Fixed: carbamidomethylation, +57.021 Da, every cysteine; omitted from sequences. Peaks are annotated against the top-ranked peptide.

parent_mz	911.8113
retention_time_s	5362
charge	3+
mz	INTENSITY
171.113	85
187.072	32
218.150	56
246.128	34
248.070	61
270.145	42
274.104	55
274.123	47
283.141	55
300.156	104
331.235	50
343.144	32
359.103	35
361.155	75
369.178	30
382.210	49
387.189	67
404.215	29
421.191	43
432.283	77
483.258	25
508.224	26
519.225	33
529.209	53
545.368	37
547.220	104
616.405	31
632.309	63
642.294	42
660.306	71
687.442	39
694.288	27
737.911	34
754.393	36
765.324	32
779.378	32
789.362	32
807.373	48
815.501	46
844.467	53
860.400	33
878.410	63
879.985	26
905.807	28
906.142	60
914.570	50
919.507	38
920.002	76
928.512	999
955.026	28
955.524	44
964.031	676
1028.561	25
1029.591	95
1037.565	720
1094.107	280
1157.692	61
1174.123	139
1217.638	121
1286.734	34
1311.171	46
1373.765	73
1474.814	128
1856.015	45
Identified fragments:
171.11,b2+
187.07,int(GE)
218.15,y2+
246.13,int(CL-CO)
248.07,int(SC)
274.10,int(GES)
274.12,int(CL)
283.14,int(PAN)
300.16,b3+
331.24,y3+
343.14,int(SCL-H2O)
361.16,int(SCL)
369.18,b4-H2O+
382.21,int(PANV)
387.19,b4+
421.19,int(CLF)
432.28,y4+
483.26,int(PANVT)
508.22,int(SCLF)
519.23,a5+
529.21,b5-H2O+
545.37,y5+
547.22,b5+
616.41,y6+
632.31,a6+
642.29,b6-H2O+
660.31,b6+
687.44,y7+
737.91,y14++
779.38,a7+
789.36,b7-H2O+
807.37,b7+
815.50,y8+
844.47,y16++
860.40,b8-H2O+
878.41,b8+
879.99,y17++
905.81,precursor-H2O+++
906.14,precursor-NH3+++
914.57,y9+
919.51,y18-H2O++
920.00,y18-NH3++
928.51,y18++
955.03,y19-H2O++
955.52,y19-NH3++
964.03,y19++
1028.56,y20-H2O++
1029.59,y10+
1037.57,y20++
1094.11,y21++
1157.69,y11+
1174.12,y22++
1217.64,y23++
1286.73,y12+
1373.77,y13+
1474.81,y14+
1856.02,y18+
Candidate: LGESCLFAPANVTSEKDVQAALTLAK
Estimated probability: 0.99
Modifications: only the fixed ones
Molecular formula: C119H197N31O40S
Monoisotopic mass: 2732.4055 Da
Precursor error: +2.4 ppm
Bonds covered: 22 of 25
Protein: 3-hydroxyacyl-CoA dehydrogenase type-2 (Hsd17b10, G3H7U0)
Location: 54-79
Protein's organism: Cricetulus griseus
Measured neutral mass: 2732.412 Da
Residues the ladder does not order: L1-G2, N11-V12, A25-K26

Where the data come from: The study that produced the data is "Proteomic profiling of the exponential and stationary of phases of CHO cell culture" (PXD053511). Sample: Cricetulus griseus. Conditions of this sample: strain: CHO-K1GS (non-antibody producing); material: cell pellet; medium: CD FortiCHO with 4 mM L-glutamine; treatment: cycloheximide before harvest; dose: 100 µg/ml for 5 min; time: 96 h (exponential phase). Proteins were subjected to digestion with trypsin. Tandem mass spectra were obtained on Orbitrap Eclipse by means of HCD fragmentation.